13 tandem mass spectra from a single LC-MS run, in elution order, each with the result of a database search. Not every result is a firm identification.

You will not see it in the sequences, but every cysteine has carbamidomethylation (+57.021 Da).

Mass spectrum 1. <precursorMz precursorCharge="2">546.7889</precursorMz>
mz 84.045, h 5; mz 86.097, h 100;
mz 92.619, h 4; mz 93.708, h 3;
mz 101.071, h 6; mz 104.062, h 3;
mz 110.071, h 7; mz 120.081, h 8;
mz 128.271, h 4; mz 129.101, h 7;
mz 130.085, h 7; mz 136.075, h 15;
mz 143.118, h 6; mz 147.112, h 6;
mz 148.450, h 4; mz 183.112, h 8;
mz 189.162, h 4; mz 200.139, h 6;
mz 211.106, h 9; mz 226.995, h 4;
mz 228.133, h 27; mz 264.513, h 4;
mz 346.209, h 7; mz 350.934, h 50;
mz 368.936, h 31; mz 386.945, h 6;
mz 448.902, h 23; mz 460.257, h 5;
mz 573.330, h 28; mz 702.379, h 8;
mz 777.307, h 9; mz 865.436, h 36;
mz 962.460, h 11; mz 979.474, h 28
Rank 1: none found

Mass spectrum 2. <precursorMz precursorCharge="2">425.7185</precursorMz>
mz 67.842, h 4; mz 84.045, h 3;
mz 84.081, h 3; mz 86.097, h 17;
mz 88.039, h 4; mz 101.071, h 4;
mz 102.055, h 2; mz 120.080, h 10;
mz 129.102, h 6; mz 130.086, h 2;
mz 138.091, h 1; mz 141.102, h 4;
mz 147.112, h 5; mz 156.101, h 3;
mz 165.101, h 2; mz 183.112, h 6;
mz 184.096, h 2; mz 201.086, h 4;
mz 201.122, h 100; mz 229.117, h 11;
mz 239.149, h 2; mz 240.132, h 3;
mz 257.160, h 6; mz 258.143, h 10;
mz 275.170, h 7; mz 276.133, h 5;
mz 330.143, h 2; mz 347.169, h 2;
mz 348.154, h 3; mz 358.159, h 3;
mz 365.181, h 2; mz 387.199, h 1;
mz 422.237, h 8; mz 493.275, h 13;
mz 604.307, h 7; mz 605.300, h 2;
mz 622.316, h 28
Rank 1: DLEAFQK, fairly high
Assignments: 147.112 (y_1 +K) | 275.170 (y_2 +Q) | 422.237 (y_3 +F) | 493.275 (y_4 +A) | 622.316 (y_5 +E) | 229.117 (b_2 +DL) | 358.159 (b_3 +E) | 129.102 (y_1-H2O) | 130.086 (y_1-NH3) | 257.160 (y_2-H2O) | 258.143 (y_2-NH3) | 604.307 (y_5-H2O) | 88.039 (a_1) | 201.122 (a_2) | 201.086 (int EA) | 276.133 (int FQ) | 330.143 (int EAF-H2O) | 347.169 (int AFQ) | 348.154 (int EAF) | 84.045 (immonium E-H2O) | 84.081 (immonium K-NH3) | 86.097 (immonium L/I) | 101.071 (immonium Q) | 102.055 (immonium E) | 120.080 (immonium F)

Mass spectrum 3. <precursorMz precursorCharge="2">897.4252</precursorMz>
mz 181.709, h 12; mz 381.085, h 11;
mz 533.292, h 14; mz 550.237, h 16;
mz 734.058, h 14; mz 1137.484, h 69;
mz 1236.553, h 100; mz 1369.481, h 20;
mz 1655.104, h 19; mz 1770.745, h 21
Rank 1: IGSNSVVGDNTSIQCSR, low
Assignments: 550.237 (y_4) | 1137.484 (y_10) | 1236.553 (y_11 +V)

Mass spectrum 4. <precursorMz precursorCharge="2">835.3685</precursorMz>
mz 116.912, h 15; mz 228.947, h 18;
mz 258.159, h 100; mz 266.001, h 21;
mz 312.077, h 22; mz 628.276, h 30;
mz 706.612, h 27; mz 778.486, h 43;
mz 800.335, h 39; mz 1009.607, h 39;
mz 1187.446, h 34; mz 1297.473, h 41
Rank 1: WVPTSANNGDGYCTK, low
Assignments: 628.276 (y_5) | 800.335 (y_7 +GD) | 258.159 (a_2)

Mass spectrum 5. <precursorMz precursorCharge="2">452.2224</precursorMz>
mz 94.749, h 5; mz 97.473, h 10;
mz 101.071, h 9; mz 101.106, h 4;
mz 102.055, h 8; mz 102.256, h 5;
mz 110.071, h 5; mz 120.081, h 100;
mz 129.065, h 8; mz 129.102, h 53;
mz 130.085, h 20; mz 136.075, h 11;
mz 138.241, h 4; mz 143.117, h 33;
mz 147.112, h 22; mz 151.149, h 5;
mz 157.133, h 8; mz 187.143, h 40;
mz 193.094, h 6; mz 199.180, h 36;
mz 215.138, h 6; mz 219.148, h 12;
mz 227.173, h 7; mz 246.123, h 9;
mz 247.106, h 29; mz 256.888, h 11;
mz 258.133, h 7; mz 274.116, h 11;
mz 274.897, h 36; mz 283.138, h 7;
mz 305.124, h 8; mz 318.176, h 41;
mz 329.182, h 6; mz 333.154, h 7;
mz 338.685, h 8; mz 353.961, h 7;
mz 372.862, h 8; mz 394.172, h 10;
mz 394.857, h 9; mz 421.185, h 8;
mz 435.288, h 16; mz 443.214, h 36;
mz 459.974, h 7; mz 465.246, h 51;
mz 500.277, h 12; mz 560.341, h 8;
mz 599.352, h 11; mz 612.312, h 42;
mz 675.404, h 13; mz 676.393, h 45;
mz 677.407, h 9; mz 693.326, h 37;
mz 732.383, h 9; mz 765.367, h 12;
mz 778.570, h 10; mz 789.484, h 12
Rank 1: QYFFGNK, fairly high
Assignments: 147.112 (y_1 +K) | 318.176 (y_3 +GN) | 465.246 (y_4 +F) | 612.312 (y_5 +F) | 129.102 (y_1-H2O) | 130.085 (y_1-NH3) | 274.116 (b_2-H2O) | 421.185 (b_3-H2O) | 101.071 (a_1) | 443.214 (precursor-H2O²⁺) | 101.106 (immonium K) | 120.081 (immonium F) | 136.075 (immonium Y)

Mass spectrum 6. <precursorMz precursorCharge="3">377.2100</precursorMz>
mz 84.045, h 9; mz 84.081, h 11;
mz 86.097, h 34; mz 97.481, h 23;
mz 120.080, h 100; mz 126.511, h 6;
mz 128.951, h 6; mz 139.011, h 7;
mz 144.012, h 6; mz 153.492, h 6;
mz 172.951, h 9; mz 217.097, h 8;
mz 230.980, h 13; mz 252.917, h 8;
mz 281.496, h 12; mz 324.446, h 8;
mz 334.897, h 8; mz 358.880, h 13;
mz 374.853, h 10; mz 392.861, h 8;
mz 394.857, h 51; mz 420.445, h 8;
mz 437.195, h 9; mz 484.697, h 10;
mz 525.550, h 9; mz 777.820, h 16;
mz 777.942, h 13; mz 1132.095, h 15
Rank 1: unidentified

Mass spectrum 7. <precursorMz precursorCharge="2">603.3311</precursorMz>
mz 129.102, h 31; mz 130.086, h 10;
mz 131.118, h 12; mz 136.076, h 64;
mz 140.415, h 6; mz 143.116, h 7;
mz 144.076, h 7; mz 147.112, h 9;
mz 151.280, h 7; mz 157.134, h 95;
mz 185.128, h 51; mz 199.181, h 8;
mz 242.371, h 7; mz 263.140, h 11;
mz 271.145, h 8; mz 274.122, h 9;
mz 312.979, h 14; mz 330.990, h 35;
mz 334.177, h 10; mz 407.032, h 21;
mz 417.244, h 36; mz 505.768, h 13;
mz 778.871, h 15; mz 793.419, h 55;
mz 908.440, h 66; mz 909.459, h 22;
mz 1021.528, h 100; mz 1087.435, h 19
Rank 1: AILDYNVAAQK, fairly high
Taxon: Paramecium tetraurelia
Assignments: 147.112 (y_1 +K) | 417.244 (y_4 +AAQ) | 793.419 (y_7 +YNV) | 908.440 (y_8 +D) | 1021.528 (y_9 +L) | 185.128 (b_2 +AI) | 129.102 (y_1-H2O) | 130.086 (y_1-NH3) | 157.134 (a_2) | 136.076 (immonium Y)

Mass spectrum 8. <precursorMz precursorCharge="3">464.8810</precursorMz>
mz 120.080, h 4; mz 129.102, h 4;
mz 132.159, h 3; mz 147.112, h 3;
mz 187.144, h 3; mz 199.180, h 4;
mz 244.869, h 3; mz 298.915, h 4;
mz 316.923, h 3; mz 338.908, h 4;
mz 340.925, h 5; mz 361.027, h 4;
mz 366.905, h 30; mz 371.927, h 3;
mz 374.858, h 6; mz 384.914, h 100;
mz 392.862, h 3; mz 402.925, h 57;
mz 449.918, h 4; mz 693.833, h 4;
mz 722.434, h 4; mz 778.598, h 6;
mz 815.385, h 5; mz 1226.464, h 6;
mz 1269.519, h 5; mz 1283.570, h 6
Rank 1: no confident match

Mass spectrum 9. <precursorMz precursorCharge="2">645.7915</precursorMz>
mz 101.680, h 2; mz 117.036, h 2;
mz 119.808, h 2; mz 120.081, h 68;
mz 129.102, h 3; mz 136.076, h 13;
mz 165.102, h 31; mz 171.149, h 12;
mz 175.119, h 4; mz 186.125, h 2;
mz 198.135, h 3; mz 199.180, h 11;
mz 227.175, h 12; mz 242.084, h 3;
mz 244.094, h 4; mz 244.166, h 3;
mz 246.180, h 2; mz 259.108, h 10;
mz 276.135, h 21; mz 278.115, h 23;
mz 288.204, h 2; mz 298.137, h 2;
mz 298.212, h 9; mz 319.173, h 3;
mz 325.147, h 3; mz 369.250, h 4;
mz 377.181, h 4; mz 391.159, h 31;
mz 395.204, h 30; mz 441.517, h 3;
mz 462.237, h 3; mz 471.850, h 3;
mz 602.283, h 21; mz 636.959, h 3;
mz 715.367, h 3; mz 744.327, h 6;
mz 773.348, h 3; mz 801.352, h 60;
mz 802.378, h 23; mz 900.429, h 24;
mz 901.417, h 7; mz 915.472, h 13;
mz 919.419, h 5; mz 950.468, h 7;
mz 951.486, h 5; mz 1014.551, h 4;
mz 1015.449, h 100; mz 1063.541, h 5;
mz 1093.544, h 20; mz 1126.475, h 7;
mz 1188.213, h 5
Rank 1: unidentified

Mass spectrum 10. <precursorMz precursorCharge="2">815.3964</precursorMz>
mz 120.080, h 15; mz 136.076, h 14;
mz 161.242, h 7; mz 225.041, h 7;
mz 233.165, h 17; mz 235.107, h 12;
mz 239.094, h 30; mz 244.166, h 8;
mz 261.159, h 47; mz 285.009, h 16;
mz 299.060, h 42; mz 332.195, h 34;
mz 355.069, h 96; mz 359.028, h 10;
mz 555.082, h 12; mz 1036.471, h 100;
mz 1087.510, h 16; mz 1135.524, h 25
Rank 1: FLAYVSNYEANNPK, fairly high
Taxon: Paramecium tetraurelia
Assignments: 244.166 (y_2 +PK) | 1036.471 (y_9) | 1135.524 (y_10 +V) | 261.159 (b_2 +FL) | 332.195 (b_3 +A) | 1087.510 (b_9) | 233.165 (a_2) | 235.107 (int AY) | 120.080 (immonium F) | 136.076 (immonium Y)

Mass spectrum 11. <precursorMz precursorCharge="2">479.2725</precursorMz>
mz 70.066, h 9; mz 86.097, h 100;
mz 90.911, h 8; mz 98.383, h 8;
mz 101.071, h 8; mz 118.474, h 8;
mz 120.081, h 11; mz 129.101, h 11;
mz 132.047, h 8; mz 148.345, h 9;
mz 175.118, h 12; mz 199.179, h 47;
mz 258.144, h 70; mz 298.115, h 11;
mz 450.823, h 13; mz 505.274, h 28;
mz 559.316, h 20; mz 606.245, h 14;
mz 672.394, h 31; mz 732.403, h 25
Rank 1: unidentified

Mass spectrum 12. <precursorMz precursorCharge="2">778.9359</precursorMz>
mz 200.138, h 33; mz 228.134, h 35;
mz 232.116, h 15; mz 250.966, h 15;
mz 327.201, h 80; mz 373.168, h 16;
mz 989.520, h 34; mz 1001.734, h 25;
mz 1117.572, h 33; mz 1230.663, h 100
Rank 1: NLVIQSLEANGSLAK, fairly high
Assignments: 989.520 (y_10) | 1117.572 (y_11 +Q) | 1230.663 (y_12 +I) | 228.134 (b_2 +NL) | 327.201 (b_3 +V) | 200.138 (a_2)

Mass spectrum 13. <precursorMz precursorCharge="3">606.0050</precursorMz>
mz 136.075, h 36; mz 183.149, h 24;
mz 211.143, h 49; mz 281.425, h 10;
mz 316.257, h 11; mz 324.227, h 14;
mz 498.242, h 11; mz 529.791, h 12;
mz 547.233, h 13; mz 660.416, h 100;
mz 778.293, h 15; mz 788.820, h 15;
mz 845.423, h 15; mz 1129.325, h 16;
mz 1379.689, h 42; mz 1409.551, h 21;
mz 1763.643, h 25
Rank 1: LPIIPTDENYPIFKR, fairly high
Taxon: Paramecium tetraurelia
Assignments: 660.416 (y_5) | 1379.689 (y_11) | 211.143 (b_2 +LP) | 324.227 (b_3 +I) | 183.149 (a_2) | 136.075 (immonium Y)

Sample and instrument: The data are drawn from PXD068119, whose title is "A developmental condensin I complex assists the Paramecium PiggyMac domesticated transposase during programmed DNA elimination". The specimen is from Paramecium tetraurelia. The study asks how the Paramecium PiggyMac (Pgm) domesticated transposase and its PgmL partners are targeted during programmed DNA elimination. Proximity labelling proteomes of Pgm and PgmL4a revealed condensin I subunits, and immunoprecipitations of a developmental condensin tested its physical links to the cleavage machinery. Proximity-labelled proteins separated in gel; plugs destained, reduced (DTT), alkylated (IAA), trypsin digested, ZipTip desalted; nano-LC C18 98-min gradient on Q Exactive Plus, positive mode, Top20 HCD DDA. Peptides were produced with trypsin as the protease.